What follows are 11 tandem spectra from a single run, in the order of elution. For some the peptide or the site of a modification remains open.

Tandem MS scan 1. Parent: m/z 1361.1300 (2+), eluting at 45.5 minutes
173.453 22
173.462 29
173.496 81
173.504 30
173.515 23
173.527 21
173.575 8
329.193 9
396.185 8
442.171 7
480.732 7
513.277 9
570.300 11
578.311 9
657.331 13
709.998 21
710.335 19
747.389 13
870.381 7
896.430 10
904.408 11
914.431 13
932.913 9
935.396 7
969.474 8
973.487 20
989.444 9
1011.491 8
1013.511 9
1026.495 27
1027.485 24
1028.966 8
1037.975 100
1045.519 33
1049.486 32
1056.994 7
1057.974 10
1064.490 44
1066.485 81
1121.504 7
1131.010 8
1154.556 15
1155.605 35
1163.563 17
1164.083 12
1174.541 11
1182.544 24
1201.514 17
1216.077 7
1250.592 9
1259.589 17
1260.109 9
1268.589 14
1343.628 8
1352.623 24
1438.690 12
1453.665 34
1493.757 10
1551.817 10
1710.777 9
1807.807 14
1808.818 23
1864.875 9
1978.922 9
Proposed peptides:
* GFSGLQGPP[+15.9949]GPP[+15.9949]GSP[+15.9949]GEQGPSGASGP[+15.9949]AGPR (confidence 35%)
Marked peaks:
173.453 22 n/a
173.462 29 n/a
173.496 81 n/a
173.504 30 n/a
173.515 23 n/a
173.527 21 n/a
173.575 8 n/a
329.193 9 y3
396.185 8 int QGPP[+15.9949]
442.171 7 n/a
480.732 7 n/a
513.277 9 y5
570.300 11 y6
578.311 9 n/a
657.331 13 y7
709.998 21 n/a
710.335 19 n/a
747.389 13 n/a
870.381 7 n/a
896.430 10 b10-H2O
904.408 11 y20++
914.431 13 b10
932.913 9 y21++
935.396 7 n/a
969.474 8 y11
973.487 20 n/a
989.444 9 y22++
1011.491 8 b11
1013.511 9 n/a
1026.495 27 y12
1027.485 24 n/a
1028.966 8 y23-H2O++
1037.975 100 y23++
1045.519 33 n/a
1049.486 32 n/a
1056.994 7 n/a
1057.974 10 y24-NH3++
1064.490 44 n/a
1066.485 81 y24++
1121.504 7 y25-H2O++
1131.010 8 n/a
1154.556 15 y13
1155.605 35 n/a
1163.563 17 b13-H2O
1164.083 12 n/a
1174.541 11 n/a
1182.544 24 n/a
1201.514 17 n/a
1216.077 7 n/a
1250.592 9 b14-H2O
1259.589 17 n/a
1260.109 9 n/a
1268.589 14 b14
1343.628 8 n/a
1352.623 24 precursor-NH3++
1438.690 12 n/a
1453.665 34 y16
1493.757 10 n/a
1551.817 10 n/a
1710.777 9 y19
1807.807 14 y20
1808.818 23 y20 iso1
1864.875 9 n/a
1978.922 9 n/a

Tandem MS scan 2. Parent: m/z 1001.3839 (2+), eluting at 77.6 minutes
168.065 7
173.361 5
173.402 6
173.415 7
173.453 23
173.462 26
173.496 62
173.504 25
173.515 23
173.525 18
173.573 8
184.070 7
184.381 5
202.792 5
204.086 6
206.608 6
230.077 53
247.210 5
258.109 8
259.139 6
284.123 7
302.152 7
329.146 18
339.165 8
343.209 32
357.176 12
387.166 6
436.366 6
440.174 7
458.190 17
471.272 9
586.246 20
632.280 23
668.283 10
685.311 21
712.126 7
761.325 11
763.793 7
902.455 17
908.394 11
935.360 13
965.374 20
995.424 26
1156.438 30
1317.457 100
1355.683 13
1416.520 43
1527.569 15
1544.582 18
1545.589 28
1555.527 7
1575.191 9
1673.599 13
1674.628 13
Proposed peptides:
* NN[+0.9840]VEQVC[+58.0055]C[+58.0055]SFEC[+58.0055]QPAR (confidence 50%)
* N[+0.9840]NVEQVC[+58.0055]C[+58.0055]SFEC[+58.0055]QPAR (confidence 45%)
Too few site-determining ions to place the modification firmly.
Marked peaks for the first candidate:
168.065 7 n/a
173.361 5 n/a
173.402 6 n/a
173.415 7 n/a
173.453 23 n/a
173.462 26 n/a
173.496 62 n/a
173.504 25 n/a
173.515 23 n/a
173.525 18 n/a
173.573 8 n/a
184.070 7 n/a
184.381 5 n/a
202.792 5 n/a
204.086 6 n/a
206.608 6 n/a
230.077 53 b2
247.210 5 n/a
258.109 8 int EQ
259.139 6 n/a
284.123 7 n/a
302.152 7 n/a
329.146 18 b3
339.165 8 int VEQ-H2O
343.209 32 y3
357.176 12 int VEQ
387.166 6 n/a
436.366 6 n/a
440.174 7 b4-H2O
458.190 17 b4
471.272 9 y4
586.246 20 b5
632.280 23 y5
668.283 10 b6-NH3
685.311 21 b6
712.126 7 n/a
761.325 11 y6
763.793 7 y12-H2O++
902.455 17 n/a
908.394 11 y7
935.360 13 y15-H2O++
965.374 20 n/a
995.424 26 y8
1156.438 30 y9
1317.457 100 y10
1355.683 13 n/a
1416.520 43 y11
1527.569 15 y12-NH3
1544.582 18 y12
1545.589 28 y12 iso1
1555.527 7 n/a
1575.191 9 n/a
1673.599 13 n/a
1674.628 13 n/a

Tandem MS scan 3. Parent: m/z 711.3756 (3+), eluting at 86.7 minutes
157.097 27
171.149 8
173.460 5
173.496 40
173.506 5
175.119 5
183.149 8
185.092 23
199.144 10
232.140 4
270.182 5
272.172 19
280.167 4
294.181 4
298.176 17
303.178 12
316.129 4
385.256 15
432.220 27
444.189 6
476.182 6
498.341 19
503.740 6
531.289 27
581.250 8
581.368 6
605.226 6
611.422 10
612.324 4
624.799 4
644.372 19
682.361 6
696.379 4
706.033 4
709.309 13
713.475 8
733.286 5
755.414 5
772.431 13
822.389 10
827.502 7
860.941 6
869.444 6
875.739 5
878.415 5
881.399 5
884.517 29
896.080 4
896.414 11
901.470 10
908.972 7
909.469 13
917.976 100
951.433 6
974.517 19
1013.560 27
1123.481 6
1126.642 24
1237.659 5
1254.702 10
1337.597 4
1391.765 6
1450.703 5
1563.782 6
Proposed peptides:
* SPLPW[+31.9898]QHQLEGDTLIIPR (confidence 85%)
Order not fixed by the main ion series: W5-Q6, D12-T13
Marked peaks:
157.097 27 a2
171.149 8 n/a
173.460 5 n/a
173.496 40 n/a
173.506 5 n/a
175.119 5 y1
183.149 8 n/a
185.092 23 b2
199.144 10 n/a
232.140 4 n/a
270.182 5 a3
272.172 19 y2
280.167 4 b3-H2O
294.181 4 n/a
298.176 17 b3
303.178 12 n/a
316.129 4 int PW[+31.9898]
385.256 15 y3
432.220 27 n/a
444.189 6 int PW[+31.9898]Q
476.182 6 n/a
498.341 19 y4
503.740 6 b8++
531.289 27 n/a
581.250 8 int PW[+31.9898]QH
581.368 6 n/a
605.226 6 n/a
611.422 10 y5
612.324 4 n/a
624.799 4 b10++
644.372 19 n/a
682.361 6 y17+++
696.379 4 y12++
706.033 4 n/a
709.309 13 int PW[+31.9898]QHQ
713.475 8 n/a
733.286 5 n/a
755.414 5 n/a
772.431 13 n/a
822.389 10 int PW[+31.9898]QHQL
827.502 7 y7
860.941 6 y14-NH3++
869.444 6 y14++
875.739 5 n/a
878.415 5 b7
881.399 5 n/a
884.517 29 y8
896.080 4 n/a
896.414 11 n/a
901.470 10 n/a
908.972 7 y15-H2O++
909.469 13 y15-NH3++
917.976 100 y15++
951.433 6 n/a
974.517 19 y16++
1013.560 27 y9
1123.481 6 n/a
1126.642 24 y10
1237.659 5 n/a
1254.702 10 y11
1337.597 4 n/a
1391.765 6 y12
1450.703 5 n/a
1563.782 6 n/a

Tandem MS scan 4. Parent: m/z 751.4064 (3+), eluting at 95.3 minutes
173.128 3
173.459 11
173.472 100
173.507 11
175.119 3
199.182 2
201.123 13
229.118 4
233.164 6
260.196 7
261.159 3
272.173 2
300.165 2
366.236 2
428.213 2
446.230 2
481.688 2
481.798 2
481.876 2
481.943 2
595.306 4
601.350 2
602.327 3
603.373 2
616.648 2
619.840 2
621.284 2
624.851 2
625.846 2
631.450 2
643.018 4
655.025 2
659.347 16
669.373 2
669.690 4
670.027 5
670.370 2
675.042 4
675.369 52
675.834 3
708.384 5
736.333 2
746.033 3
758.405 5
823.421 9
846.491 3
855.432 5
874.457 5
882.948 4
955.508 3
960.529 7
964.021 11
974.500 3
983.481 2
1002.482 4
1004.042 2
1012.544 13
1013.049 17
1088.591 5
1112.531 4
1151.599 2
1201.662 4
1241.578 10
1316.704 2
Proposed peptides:
* DLPPDTALLDLQNN[+0.9840]KITEIK (confidence 95%)
* DLPPDTALLDLQN[+0.9840]NKITEIK (confidence 5%)
Too few site-determining ions to place the modification firmly.
Order not fixed by the main ion series: D1-L2, P4-L8, D10-L11, I16-E18, I19-K20
Marked peaks for the first candidate:
173.128 3 n/a
173.459 11 n/a
173.472 100 n/a
173.507 11 n/a
175.119 3 n/a
199.182 2 n/a
201.123 13 a2
229.118 4 b2
233.164 6 n/a
260.196 7 y2
261.159 3 n/a
272.173 2 n/a
300.165 2 n/a
366.236 2 y6++
428.213 2 n/a
446.230 2 n/a
481.688 2 n/a
481.798 2 n/a
481.876 2 n/a
481.943 2 n/a
595.306 4 int PPDTAL
601.350 2 n/a
602.327 3 n/a
603.373 2 y5
616.648 2 n/a
619.840 2 n/a
621.284 2 b6-H2O
624.851 2 n/a
625.846 2 n/a
631.450 2 n/a
643.018 4 y17+++
655.025 2 n/a
659.347 16 n/a
669.373 2 n/a
669.690 4 n/a
670.027 5 n/a
670.370 2 n/a
675.042 4 n/a
675.369 52 y18+++
675.834 3 n/a
708.384 5 n/a
736.333 2 n/a
746.033 3 n/a
758.405 5 n/a
823.421 9 b8
846.491 3 y7
855.432 5 n/a
874.457 5 n/a
882.948 4 n/a
955.508 3 y17-NH3++
960.529 7 y8
964.021 11 y17++
974.500 3 n/a
983.481 2 n/a
1002.482 4 n/a
1004.042 2 y18-NH3++
1012.544 13 y18++
1013.049 17 y18++ iso1
1088.591 5 y9
1112.531 4 n/a
1151.599 2 n/a
1201.662 4 n/a
1241.578 10 n/a
1316.704 2 y11

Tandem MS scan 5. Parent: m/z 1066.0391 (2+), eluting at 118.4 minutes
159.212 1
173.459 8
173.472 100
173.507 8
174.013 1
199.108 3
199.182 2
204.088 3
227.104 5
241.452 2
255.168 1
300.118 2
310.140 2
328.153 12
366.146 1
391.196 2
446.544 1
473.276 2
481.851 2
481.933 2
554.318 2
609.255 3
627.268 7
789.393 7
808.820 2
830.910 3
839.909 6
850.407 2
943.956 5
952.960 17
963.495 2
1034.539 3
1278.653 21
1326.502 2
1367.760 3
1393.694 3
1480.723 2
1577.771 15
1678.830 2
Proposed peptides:
* LLPETPSDPFAIW[+31.9898]QITDR (confidence 85%)
Order not fixed by the main ion series: P3-E4, P9-F10, W13-I15, T16-R18
Marked peaks:
159.212 1 n/a
173.459 8 n/a
173.472 100 n/a
173.507 8 n/a
174.013 1 n/a
199.108 3 n/a
199.182 2 a2
204.088 3 n/a
227.104 5 n/a
241.452 2 n/a
255.168 1 n/a
300.118 2 n/a
310.140 2 int PET-H2O
328.153 12 int PET
366.146 1 n/a
391.196 2 y3
446.544 1 n/a
473.276 2 n/a
481.851 2 n/a
481.933 2 n/a
554.318 2 b5
609.255 3 n/a
627.268 7 int PETPSD
789.393 7 y13++
808.820 2 n/a
830.910 3 y14-H2O++
839.909 6 y14++
850.407 2 y6
943.956 5 y16-H2O++
952.960 17 y16++
963.495 2 y7
1034.539 3 y8
1278.653 21 y10
1326.502 2 n/a
1367.760 3 n/a
1393.694 3 y11
1480.723 2 y12
1577.771 15 y13
1678.830 2 y14

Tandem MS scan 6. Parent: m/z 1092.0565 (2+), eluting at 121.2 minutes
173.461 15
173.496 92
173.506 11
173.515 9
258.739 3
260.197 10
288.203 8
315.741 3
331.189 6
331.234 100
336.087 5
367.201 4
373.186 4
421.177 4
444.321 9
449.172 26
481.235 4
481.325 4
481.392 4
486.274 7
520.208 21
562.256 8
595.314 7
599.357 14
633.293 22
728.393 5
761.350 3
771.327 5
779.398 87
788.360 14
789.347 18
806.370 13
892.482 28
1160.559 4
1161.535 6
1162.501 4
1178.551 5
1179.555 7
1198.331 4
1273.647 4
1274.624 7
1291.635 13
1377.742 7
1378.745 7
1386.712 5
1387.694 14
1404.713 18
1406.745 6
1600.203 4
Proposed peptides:
* LGYAGNTEPQFIIPSC[+47.9847]IAIK (confidence 40%)
Marked peaks:
173.461 15 n/a
173.496 92 n/a
173.506 11 n/a
173.515 9 n/a
258.739 3 n/a
260.197 10 y2
288.203 8 n/a
315.741 3 n/a
331.189 6 n/a
331.234 100 y3
336.087 5 int PSC[+47.9847]
367.201 4 n/a
373.186 4 int PQF
421.177 4 n/a
444.321 9 y4
449.172 26 int IPSC[+47.9847]
481.235 4 n/a
481.325 4 n/a
481.392 4 n/a
486.274 7 int PQFI
520.208 21 int PSC[+47.9847]IA
562.256 8 n/a
595.314 7 y5
599.357 14 int PQFII
633.293 22 int PSC[+47.9847]IAI
728.393 5 n/a
761.350 3 n/a
771.327 5 n/a
779.398 87 y7
788.360 14 b8-H2O
789.347 18 b8-NH3
806.370 13 b8
892.482 28 y8
1160.559 4 n/a
1161.535 6 b11-NH3
1162.501 4 n/a
1178.551 5 b11
1179.555 7 n/a
1198.331 4 n/a
1273.647 4 n/a
1274.624 7 n/a
1291.635 13 b12
1377.742 7 y12
1378.745 7 y12 iso1
1386.712 5 b13-H2O
1387.694 14 b13-NH3
1404.713 18 b13
1406.745 6 n/a
1600.203 4 n/a

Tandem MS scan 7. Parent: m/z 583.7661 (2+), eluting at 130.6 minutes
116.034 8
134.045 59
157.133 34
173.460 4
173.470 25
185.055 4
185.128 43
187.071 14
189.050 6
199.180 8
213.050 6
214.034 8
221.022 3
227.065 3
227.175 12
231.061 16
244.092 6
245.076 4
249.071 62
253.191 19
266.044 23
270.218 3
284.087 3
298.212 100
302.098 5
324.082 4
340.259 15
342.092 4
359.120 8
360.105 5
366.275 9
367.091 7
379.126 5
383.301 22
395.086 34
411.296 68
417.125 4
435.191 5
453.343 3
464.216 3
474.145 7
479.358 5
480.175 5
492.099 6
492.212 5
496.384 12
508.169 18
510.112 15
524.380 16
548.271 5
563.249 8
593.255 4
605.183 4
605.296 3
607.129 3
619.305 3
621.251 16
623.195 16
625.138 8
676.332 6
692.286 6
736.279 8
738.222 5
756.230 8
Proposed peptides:
* ALLLLC[+47.9847]GGEDD (confidence 90%)
Order not fixed by the main ion series: A1-L2, C6-E9
Marked peaks:
116.034 8 y1-H2O
134.045 59 y1
157.133 34 a2
173.460 4 n/a
173.470 25 n/a
185.055 4 n/a
185.128 43 b2
187.071 14 int GE
189.050 6 n/a
199.180 8 int LL-CO
213.050 6 n/a
214.034 8 n/a
221.022 3 n/a
227.065 3 int ED-H2O
227.175 12 int LL
231.061 16 y2-H2O
244.092 6 int GGE
245.076 4 int ED
249.071 62 y2
253.191 19 n/a
266.044 23 int C[+47.9847]GG
270.218 3 a3
284.087 3 int GED-H2O
298.212 100 b3
302.098 5 int GED
324.082 4 n/a
340.259 15 int LLL
342.092 4 n/a
359.120 8 int GGED
360.105 5 y3-H2O
366.275 9 n/a
367.091 7 n/a
379.126 5 int LC[+47.9847]GG
383.301 22 a4
395.086 34 int C[+47.9847]GGE
411.296 68 b4
417.125 4 y4-H2O
435.191 5 int LLC[+47.9847]G
453.343 3 int LLLL
464.216 3 n/a
474.145 7 y5-H2O
479.358 5 n/a
480.175 5 n/a
492.099 6 n/a
492.212 5 n/a
496.384 12 a5
508.169 18 n/a
510.112 15 n/a
524.380 16 b5
548.271 5 n/a
563.249 8 n/a
593.255 4 n/a
605.183 4 n/a
605.296 3 n/a
607.129 3 n/a
619.305 3 n/a
621.251 16 n/a
623.195 16 n/a
625.138 8 y6-H2O
676.332 6 n/a
692.286 6 n/a
736.279 8 n/a
738.222 5 y7-H2O
756.230 8 y7

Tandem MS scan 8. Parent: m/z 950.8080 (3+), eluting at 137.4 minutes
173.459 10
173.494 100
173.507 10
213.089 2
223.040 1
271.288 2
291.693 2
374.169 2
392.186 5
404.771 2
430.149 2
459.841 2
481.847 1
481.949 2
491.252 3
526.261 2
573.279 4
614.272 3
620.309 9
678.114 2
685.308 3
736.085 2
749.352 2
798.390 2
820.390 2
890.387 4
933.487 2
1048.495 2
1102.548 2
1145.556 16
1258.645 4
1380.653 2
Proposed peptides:
* EVYVPSSIFQDDLVIPDIAEPGTW[+31.9898]K (confidence 35%)
Marked peaks:
173.459 10 n/a
173.494 100 n/a
173.507 10 n/a
213.089 2 n/a
223.040 1 n/a
271.288 2 n/a
291.693 2 n/a
374.169 2 b3-H2O
392.186 5 b3
404.771 2 n/a
430.149 2 n/a
459.841 2 n/a
481.847 1 n/a
481.949 2 n/a
491.252 3 b4
526.261 2 n/a
573.279 4 y10++
614.272 3 n/a
620.309 9 y5
678.114 2 n/a
685.308 3 n/a
736.085 2 n/a
749.352 2 y6
798.390 2 n/a
820.390 2 y7
890.387 4 n/a
933.487 2 y8
1048.495 2 y9
1102.548 2 n/a
1145.556 16 y10
1258.645 4 y11
1380.653 2 b12

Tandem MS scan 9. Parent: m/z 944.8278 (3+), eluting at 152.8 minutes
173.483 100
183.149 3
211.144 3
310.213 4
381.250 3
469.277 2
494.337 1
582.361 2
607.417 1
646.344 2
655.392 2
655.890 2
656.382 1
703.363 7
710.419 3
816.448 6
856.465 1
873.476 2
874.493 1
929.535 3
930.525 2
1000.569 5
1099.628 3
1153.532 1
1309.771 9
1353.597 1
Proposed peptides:
* LLNQLQYC[+47.9847]EEAGIPLVAIIGEQELK (confidence 85%)
Order not fixed by the main ion series: L1-Q4, C8-E9, E10-A11, G12-I13, P14-L15, E21-K25
Marked peaks:
173.483 100 n/a
183.149 3 n/a
211.144 3 n/a
310.213 4 int PLV
381.250 3 int GIPL
469.277 2 b4
494.337 1 int PLVAI
582.361 2 b5
607.417 1 int PLVAII
646.344 2 y5
655.392 2 y12++
655.890 2 y12++ iso1
656.382 1 n/a
703.363 7 y6
710.419 3 b6
816.448 6 y7
856.465 1 b7-NH3
873.476 2 b7
874.493 1 n/a
929.535 3 y8
930.525 2 n/a
1000.569 5 y9
1099.628 3 y10
1153.532 1 b9
1309.771 9 y12
1353.597 1 b11

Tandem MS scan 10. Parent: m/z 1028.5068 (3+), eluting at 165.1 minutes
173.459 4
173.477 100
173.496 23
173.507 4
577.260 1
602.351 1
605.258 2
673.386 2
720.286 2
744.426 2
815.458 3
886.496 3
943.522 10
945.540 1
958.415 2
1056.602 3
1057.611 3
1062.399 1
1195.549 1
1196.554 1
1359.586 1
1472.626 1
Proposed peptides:
* GTEW[+31.9898]VDPEDPTVIAENELLGAAAAIEAAAK (confidence 35%)
Marked peaks:
173.459 4 n/a
173.477 100 n/a
173.496 23 n/a
173.507 4 n/a
577.260 1 a5
602.351 1 y6
605.258 2 b5
673.386 2 y7
720.286 2 b6
744.426 2 y8
815.458 3 y9
886.496 3 y10
943.522 10 y11
945.540 1 n/a
958.415 2 n/a
1056.602 3 y12
1057.611 3 y12 iso1
1062.399 1 n/a
1195.549 1 n/a
1196.554 1 n/a
1359.586 1 n/a
1472.626 1 n/a

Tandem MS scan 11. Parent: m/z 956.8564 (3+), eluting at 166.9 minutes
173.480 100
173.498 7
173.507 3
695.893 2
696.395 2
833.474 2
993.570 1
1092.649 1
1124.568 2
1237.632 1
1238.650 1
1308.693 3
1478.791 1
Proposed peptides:
* ALGGVGPVDLLVNNAAVALM[+31.9898]QPFLEVTK (confidence 40%)
Marked peaks:
173.480 100 n/a
173.498 7 n/a
173.507 3 n/a
695.893 2 n/a
696.395 2 n/a
833.474 2 y7
993.570 1 n/a
1092.649 1 n/a
1124.568 2 y9
1237.632 1 y10
1238.650 1 n/a
1308.693 3 y11
1478.791 1 y13

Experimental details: The sample material stems from Sus scrofa. Sample conditions: material: small intestinal submucosa; treatment: decellularized (commercial). Digestion of the proteins employed trypsin. Source instrument: Orbitrap Fusion.